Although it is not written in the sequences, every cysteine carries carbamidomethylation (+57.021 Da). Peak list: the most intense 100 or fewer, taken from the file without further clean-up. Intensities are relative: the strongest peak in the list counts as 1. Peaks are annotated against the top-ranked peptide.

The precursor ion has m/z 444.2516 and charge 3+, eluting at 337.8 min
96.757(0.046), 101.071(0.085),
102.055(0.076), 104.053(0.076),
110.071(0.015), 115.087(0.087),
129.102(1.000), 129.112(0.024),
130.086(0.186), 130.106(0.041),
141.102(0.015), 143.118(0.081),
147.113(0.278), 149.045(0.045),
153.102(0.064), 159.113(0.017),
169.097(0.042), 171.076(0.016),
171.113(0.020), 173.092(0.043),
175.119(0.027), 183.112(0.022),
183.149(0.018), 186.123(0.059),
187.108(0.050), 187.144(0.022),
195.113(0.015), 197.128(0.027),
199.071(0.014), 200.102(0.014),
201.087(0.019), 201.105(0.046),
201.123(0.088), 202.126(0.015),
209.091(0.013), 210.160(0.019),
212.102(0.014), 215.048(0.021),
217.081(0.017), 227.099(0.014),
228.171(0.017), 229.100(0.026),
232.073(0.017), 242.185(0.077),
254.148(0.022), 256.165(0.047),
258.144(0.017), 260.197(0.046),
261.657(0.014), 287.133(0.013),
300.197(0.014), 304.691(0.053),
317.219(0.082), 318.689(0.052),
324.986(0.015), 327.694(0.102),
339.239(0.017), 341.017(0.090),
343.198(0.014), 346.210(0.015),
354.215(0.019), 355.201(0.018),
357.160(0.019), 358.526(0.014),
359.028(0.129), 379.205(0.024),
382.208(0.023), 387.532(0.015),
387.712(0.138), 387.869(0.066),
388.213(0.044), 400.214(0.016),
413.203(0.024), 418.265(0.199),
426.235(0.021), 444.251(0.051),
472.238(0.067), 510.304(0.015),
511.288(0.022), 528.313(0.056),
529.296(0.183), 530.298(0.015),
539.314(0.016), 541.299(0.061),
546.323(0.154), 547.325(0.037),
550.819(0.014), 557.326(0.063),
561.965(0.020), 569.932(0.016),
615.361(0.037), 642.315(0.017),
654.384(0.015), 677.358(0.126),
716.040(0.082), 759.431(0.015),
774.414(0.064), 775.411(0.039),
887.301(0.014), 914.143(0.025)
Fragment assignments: [(147.113, "y1 +K"), (260.197, "y2 +I"), (317.219, "y3 +G"), (159.113, "y3(2+)"), (418.265, "y4 +T"), (546.323, "y5 +Q"), (677.358, "y6 +M"), (774.414, "y7 +P"), (387.712, "y7(2+)"), (242.185, "b2 +IK"), (557.326, "b5 +VSE"), (654.384, "b6 +P"), (327.694, "b6(2+)"), (129.102, "y1-18"), (130.086, "y1-17"), (300.197, "y3-17"), (201.123, "y4-17(2+)"), (528.313, "y5-18"), (529.296, "y5-17"), (379.205, "y7-17(2+)"), (539.314, "b5-18"), (318.689, "b6-18(2+)"), (444.251, "prec(3+)"), (287.133, "int QTG"), (357.160, "int PMQ"), (413.203, "int VSEP"), (101.071, "imm. Q"), (102.055, "imm. E"), (104.053, "imm. M"), (130.106, "y1-18 M+1"), (388.213, "y7(2+) M+1"), (530.298, "y5-17 M+1"), (547.325, "y5 M+1"), (775.411, "y7 M+1")]
Peptide: IKVSEPMQTGIK (0.99)
Modified residues: none | Calculated monoisotopic mass: 1329.7326 Da | Error: +0.3 ppm | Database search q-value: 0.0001 | Protein: ATP synthase subunit alpha (TRIADDRAFT_63713, B3RR48) | Position in protein: 84-95

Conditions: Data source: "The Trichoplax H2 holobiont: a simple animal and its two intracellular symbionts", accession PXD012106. The sample material stems from Trichoplax sp. H2. The sample: material: whole animals. Peptides were generated by digestion with trypsin. Acquisition details: instrument Q Exactive, fragmentation HCD.